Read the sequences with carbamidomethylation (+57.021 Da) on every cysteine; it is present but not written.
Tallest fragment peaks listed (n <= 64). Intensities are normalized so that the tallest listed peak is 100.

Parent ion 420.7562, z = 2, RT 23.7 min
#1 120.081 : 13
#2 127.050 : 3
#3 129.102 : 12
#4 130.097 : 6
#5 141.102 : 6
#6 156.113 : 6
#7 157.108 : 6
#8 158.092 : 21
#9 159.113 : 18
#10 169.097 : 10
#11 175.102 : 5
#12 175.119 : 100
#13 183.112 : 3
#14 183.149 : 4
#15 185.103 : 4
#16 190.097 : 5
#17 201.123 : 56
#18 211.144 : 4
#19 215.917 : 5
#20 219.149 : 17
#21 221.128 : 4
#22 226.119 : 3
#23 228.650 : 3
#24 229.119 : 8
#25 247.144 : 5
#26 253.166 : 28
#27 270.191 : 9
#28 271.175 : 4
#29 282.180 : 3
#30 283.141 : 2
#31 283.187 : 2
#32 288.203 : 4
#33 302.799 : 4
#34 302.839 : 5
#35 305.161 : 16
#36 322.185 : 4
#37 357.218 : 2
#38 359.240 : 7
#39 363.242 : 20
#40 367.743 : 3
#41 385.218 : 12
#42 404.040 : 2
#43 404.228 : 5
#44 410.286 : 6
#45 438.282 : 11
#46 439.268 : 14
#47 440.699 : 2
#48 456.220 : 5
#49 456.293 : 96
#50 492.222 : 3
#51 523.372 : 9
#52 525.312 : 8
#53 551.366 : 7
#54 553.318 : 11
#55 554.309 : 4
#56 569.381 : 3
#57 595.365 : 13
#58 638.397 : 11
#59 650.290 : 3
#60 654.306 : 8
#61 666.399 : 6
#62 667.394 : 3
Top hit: DLRPALR, confident
Calculated mass: 839.4977 Da
Bond coverage: 6 of 6
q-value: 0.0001
Source protein: DNA-directed RNA polymerase subunit beta' (rpoC, B4EYU8)
Organism: Proteus mirabilis
Order not shown by the fragments: none
Fragment assignments: [(175.119, "y1"), (288.203, "y2"), (359.240, "y3"), (456.293, "y4"), (228.650, "y4^2+"), (363.242, "y6^2+"), (229.119, "b2"), (385.218, "b3"), (666.399, "b6"), (157.108, "y1-H2O"), (158.092, "y1-NH3"), (270.191, "y2-H2O"), (271.175, "y2-NH3"), (438.282, "y4-H2O"), (439.268, "y4-NH3"), (595.365, "y5-NH3"), (201.123, "a2"), (638.397, "a6"), (141.102, "internal PA-CO"), (169.097, "internal PA"), (282.180, "internal PAL")]

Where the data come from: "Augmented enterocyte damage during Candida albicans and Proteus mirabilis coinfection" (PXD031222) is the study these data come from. Species in the dataset: Candida albicans and Proteus mirabilis HI4320. Conditions of this sample: strain: HI4320; medium: KBM cell culture medium; treatment: none (unconditioned medium); time: 5 h. Cleaved with trypsin. MS/MS acquired on Q Exactive HF.